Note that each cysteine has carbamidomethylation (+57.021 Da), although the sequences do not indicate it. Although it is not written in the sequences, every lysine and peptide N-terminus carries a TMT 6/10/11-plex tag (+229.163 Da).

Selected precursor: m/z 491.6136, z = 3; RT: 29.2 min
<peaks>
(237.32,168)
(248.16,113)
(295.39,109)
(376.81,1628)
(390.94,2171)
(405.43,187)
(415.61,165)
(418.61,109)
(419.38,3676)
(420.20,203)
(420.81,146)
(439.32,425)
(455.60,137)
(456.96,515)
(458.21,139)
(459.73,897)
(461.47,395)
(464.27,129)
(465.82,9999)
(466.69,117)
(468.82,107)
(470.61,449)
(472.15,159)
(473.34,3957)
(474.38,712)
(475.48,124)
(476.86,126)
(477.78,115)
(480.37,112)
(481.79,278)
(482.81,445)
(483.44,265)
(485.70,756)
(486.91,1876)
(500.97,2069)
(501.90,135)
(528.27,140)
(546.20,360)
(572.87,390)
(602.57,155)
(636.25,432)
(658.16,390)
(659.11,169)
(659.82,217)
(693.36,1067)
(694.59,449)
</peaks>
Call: TQSPHGYPK (prob. 0.99)
PTMs: only the fixed ones
Elemental formula: C61[13C]8H107N15[15N]2O18
Explained intensity: 41%
Backbone bonds with an ion: 4 of 8
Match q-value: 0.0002
Protein: Neuronal tyrosine-phosphorylated phosphoinositide-3-kinase adapter 2 (Nyap2, Q8BM65)
Protein positions: 452-460
Protein's organism: Mus musculus
Neutral mass: 1471.819 Da
Identified fragments: y2 (473.34); y3 (636.25); y4 (693.36); b3 (546.20); b5^2 (390.94); b6^2 (419.38); b7^2 (500.97); precursor-H2O^3 (485.70); y2+i (474.38)

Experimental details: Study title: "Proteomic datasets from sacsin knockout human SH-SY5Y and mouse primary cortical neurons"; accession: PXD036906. Sample source (organism): Mus musculus. The protease here was trypsin. Fragmentation: CID. Fragments were measured at unit resolution, so match them within 0.5 m/z.